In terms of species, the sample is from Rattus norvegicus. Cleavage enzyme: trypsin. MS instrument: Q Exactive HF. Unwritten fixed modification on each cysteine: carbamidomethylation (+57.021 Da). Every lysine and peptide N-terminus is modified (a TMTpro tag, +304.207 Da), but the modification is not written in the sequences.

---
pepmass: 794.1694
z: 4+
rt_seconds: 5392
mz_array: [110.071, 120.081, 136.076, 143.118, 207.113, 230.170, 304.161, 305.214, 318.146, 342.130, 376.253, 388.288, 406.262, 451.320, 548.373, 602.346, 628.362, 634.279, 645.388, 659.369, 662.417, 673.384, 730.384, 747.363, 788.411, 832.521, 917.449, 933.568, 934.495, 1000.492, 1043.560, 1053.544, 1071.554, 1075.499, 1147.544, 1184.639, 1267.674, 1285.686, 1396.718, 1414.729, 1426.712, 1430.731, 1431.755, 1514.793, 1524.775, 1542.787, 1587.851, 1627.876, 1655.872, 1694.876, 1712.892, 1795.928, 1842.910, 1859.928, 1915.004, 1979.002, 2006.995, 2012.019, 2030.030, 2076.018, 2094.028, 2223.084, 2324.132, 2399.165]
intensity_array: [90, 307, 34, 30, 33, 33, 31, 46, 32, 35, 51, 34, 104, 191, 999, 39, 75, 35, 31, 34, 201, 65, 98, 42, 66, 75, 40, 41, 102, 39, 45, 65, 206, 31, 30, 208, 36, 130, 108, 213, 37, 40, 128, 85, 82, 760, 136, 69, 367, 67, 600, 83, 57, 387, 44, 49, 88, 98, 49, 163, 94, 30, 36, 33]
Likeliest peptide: TPGTWSHITEQIGM(+15.99)FSFTGLNPK
Certainty: very strong, 99%
Mods: oxidation on M14; Chemical formula: C132[13C]14H223N31[15N]4O41S; Share of listed intensity explained: 82%; Cleavages seen: 18 of 22; Protein match: Aspartate aminotransferase, cytoplasmic (Got1, P13221); Residues: 347-369; Taxon: Rattus norvegicus; Neutral mass: 3172.648 Da; Order not fixed by the main ion series: P2-S6
Peak assignments: y1 = 451.320 | y2 = 548.373 | y3 = 662.417 | y5 = 832.521 | y6 = 933.568 | b1 = 406.262 | b6 = 934.495 | b7 = 1071.554 | b8 = 1184.639 | b9 = 1285.686 | b10 = 1414.729 | b11 = 1542.787 | b12 = 1655.872 | b13 = 1712.892 | b14 = 1859.928 | b15 = 2006.995 | b16 = 2094.028 | b19 = 2399.165 | y3-NH3 = 645.388 | b7-H2O = 1053.544 | b9-H2O = 1267.674 | b10-H2O = 1396.718 | b11-H2O = 1524.775 | b13-H2O = 1694.876 | b14-CH4SO = 1795.928 | b14-NH3 = 1842.910 | b16-CH4SO = 2030.030 | b16-H2O = 2076.018 | b17-H2O = 2223.084 | b18-H2O = 2324.132 | a7 = 1043.560 | a11 = 1514.793 | a12 = 1627.876 | a15 = 1979.002 | internal-IGM(+15.99) = 318.146 | imm(H) = 110.071 | imm(F) = 120.081 | tag ion = 305.214